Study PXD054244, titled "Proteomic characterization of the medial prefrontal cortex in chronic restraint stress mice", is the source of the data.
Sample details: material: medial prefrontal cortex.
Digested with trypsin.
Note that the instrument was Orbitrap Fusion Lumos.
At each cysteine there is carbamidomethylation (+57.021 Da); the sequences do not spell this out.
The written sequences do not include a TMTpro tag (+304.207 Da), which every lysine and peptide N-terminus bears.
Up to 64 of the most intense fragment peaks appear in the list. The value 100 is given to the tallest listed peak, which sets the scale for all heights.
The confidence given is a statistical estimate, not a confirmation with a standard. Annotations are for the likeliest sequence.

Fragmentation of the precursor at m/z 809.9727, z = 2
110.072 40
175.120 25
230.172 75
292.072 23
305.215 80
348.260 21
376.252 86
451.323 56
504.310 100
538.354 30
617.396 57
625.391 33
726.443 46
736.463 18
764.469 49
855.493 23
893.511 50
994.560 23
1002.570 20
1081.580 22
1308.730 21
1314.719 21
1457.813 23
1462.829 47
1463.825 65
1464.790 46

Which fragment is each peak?
451.32 y1 | 538.35 y2 | 625.39 y3 | 726.44 y4 | 855.49 y5 | 376.25 b1 | 504.31 b2 | 617.40 b3 | 764.47 b4 | 893.51 b5 | 994.56 b6 | 1081.58 b7 | 348.26 a1 | 305.22 tag ion

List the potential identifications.
AQLFETSSK (99%)

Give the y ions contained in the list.
y1, y2, y3, y4 and y5.

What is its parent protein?
Ras-related protein Rab-24 (Rab24, P35290), residues 148 to 156.

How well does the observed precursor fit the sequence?
The calculated m/z equals 809.9684; accordingly, the error equals +5.3 ppm.

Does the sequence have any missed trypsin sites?
None.